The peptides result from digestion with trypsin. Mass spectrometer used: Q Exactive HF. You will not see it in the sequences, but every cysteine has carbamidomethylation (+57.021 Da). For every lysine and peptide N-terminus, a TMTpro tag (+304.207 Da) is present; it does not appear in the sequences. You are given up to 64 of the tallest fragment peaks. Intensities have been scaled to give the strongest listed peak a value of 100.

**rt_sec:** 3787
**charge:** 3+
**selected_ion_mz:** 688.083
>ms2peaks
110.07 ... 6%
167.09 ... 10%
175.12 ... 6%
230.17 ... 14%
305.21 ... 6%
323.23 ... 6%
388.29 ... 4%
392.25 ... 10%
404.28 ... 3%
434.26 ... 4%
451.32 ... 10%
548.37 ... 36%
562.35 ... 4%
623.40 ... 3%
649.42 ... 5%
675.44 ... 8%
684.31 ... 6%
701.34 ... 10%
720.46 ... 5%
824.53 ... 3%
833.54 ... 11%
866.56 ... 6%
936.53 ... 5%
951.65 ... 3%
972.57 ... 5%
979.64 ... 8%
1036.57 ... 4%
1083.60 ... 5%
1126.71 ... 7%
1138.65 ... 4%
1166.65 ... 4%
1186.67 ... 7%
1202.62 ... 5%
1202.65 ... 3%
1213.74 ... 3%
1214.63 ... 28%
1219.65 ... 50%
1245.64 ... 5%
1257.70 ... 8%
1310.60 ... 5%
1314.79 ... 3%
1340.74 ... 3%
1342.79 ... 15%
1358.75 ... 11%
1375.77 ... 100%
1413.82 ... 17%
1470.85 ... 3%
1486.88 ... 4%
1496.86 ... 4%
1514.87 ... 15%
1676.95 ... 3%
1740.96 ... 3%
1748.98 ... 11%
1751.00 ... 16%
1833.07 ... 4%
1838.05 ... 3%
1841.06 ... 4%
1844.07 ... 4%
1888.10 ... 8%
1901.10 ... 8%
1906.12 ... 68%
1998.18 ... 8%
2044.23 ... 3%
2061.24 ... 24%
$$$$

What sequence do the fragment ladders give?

The precursor's neutral mass is 2061.227 Da, given m/z 688.083 and charge 3+.

Take water plus a proton (19.018) as the start and read the y series from the C-terminus:
y1 451.32: +432.30 = K(+304.21)
y2 548.37: +97.05 = P
y3 649.42: +101.05 = T
y4 720.46: +71.04 = A
y6 936.53: +216.07 = possibly D + T, or E + S
y7 1083.60: +147.07 = F
Delta mass, final y ion to intact peptide (MH+): 978.63 = a gap that this step does not resolve

Start at 1.007 (a proton) and follow the b series from the N-terminus:
b1 434.26: +433.25 = E with the terminal +304.21
b2 866.56: +432.30 = K(+304.21)
b3 979.64: +113.08 = L/I
b4 1126.71: +147.07 = F
b5 1213.74: +87.03 = S
b6 1342.79: +129.05 = E
b7 1413.82: +71.03 = A
b8 1514.87: +101.05 = T
MH+ minus water minus the last b ion: 529.35 = possibly K(+304.21) + P

The sequence assigned to this spectrum is EKIFSEATPK, and its computed mass is 2061.229 Da. The steps do not tell L from I, so the letters chosen there are not shown by the ladders.

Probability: 0.99
Annotated peaks: y1+ (451.32), y2+ (548.37), y3+ (649.42), y4+ (720.46), y6+ (936.53), y7+ (1083.60), b1+ (434.26), b2+ (866.56), b3+ (979.64), b4+ (1126.71), b5+ (1213.74), b6+ (1342.79), b7+ (1413.82), b8+ (1514.87), b8-H2O+ (1496.86), a3+ (951.65), a6+ (1314.79), a8+ (1486.88), tag ion (305.21)